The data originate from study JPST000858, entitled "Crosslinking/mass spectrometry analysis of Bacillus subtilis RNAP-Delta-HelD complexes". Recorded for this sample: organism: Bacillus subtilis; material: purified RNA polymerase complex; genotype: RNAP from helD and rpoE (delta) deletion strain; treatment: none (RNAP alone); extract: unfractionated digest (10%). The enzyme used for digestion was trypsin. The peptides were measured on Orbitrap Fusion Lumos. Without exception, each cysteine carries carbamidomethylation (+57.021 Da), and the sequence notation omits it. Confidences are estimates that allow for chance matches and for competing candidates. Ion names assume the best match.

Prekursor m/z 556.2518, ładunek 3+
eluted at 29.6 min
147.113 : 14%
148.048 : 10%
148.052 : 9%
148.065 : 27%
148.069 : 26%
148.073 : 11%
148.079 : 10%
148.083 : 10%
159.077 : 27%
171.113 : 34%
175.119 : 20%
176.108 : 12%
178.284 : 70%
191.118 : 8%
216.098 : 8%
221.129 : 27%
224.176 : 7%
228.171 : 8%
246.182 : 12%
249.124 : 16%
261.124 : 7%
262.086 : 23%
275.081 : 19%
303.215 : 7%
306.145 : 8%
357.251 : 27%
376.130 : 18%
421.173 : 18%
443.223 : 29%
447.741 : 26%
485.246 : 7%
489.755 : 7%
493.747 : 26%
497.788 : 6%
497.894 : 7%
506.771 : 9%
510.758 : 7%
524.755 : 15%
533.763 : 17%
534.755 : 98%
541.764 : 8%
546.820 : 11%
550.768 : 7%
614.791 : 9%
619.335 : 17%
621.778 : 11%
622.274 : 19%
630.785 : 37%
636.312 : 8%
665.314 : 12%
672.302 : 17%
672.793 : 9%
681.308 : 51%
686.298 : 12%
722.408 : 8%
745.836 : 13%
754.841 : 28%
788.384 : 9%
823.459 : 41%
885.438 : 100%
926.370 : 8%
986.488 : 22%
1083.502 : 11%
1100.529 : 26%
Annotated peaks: 147.113 y1 | 885.438 y7 | 443.223 y7++ | 986.488 y8 | 493.747 y8++ | 1100.529 y9 | 550.768 y9++ | 630.785 y10++ | 681.308 y11++ | 754.841 y12++ | 159.077 b2 | 306.145 b3 | 1083.502 y9-NH3 | 541.764 y9-H2O++ | 621.778 y10-H2O++ | 622.274 y10-NH3++ | 672.302 y11-H2O++ | 672.793 y11-NH3++ | 745.836 y12-H2O++ | 376.130 int. TCN
Call: SAFTCNTRHGVCEK (0.95)
Molecular formula: C67H107N23O23S2 | Calculated monoisotopic mass: 1665.7352 Da | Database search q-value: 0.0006 | Residues whose order the peaks leave open: S1-A2, R8-E13